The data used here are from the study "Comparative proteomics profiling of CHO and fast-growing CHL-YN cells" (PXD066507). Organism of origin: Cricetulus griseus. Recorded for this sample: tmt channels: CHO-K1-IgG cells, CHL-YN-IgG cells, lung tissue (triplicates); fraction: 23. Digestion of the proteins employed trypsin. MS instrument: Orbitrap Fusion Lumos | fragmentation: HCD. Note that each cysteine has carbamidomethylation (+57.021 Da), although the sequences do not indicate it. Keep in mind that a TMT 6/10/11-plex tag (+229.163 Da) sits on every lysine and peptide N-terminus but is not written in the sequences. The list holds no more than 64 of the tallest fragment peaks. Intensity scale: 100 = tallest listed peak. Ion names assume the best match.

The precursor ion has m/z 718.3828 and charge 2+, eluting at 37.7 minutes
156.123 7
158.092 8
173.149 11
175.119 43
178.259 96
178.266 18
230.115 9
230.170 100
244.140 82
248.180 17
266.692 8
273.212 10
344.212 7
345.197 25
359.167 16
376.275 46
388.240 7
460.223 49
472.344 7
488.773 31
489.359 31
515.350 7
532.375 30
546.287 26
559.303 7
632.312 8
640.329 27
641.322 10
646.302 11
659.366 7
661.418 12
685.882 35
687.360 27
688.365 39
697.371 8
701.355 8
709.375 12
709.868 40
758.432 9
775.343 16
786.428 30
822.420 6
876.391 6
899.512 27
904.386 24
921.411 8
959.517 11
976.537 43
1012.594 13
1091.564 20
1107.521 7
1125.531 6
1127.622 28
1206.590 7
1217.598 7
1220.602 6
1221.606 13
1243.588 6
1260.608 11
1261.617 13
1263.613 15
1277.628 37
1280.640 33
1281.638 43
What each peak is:
y1 +R	175.119
y2 +K	532.375
y3 +E	661.418
y5 +WE	976.537
y5++	488.773
y6 +D	1091.564
y6++	546.287
b1 +D	345.197
b2 +D	460.223
b3 +W	646.302
b4 +E	775.343
b5 +E	904.386
y1-NH3	158.092
y2-NH3	515.350
y5-NH3	959.517
a5	876.391
parent-H2O++	709.375
parent-NH3++	709.868
whole tag	230.170
Shortlist:
- DDWEEKR, probability 99%
Modified residues: only the fixed ones
Calculated mass: 1434.7509 Da
Precursor error: +0.1 ppm
Cleavages seen: 6 of 6
Order taken from the database: none